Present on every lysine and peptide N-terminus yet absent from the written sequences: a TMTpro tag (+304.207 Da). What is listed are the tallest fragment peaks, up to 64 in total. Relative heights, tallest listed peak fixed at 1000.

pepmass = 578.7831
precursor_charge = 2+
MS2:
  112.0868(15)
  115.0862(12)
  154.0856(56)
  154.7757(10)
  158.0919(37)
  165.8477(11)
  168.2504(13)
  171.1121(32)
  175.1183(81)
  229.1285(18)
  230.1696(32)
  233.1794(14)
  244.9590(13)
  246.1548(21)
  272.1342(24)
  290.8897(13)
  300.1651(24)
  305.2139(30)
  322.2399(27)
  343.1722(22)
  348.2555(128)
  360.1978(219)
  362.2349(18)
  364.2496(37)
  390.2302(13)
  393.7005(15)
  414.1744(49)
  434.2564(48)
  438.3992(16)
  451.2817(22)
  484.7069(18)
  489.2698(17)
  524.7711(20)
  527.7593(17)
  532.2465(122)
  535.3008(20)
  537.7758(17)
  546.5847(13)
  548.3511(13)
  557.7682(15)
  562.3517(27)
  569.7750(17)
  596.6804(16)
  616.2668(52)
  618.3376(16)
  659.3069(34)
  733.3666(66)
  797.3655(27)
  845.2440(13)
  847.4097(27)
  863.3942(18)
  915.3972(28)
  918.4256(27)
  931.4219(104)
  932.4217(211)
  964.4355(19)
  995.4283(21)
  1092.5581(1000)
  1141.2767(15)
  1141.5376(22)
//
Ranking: {"ETM[Oxidation]DNAR": "98%"}
Matched intensity: 23% | Cleavages seen: 5 of 6 | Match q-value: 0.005 | Protein match: Macrophage mannose receptor 1 (Mrc1, Q61830) | Location: 819-825 | Taxon: Mus musculus | Measured neutral mass: 1155.552 Da
Marked peaks:
R-NH3 immonium	112.0868
y1-NH3	158.0919
y1	175.1183
y2-NH3	229.1285
y2	246.1548
intact tag	305.2139
y3-NH3	343.1722
y3	360.1978
b1	434.2564
b2	535.3008
parent-H2O(2+)	569.7750
b3-CH4SO	618.3376
y6-CH4SO	659.3069
b4-CH4SO	733.3666
b4	797.3655
b5-CH4SO	847.4097
b6-H2O	964.4355

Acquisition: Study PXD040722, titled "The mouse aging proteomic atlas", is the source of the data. The sample was sourced from Mus musculus. Recorded for this sample: strain: C57BL/6J; genotype: wild type; mixed in run: ages 6, 15, 24 and 30 months. Proteolysis: trypsin. MS used: Orbitrap Fusion Lumos.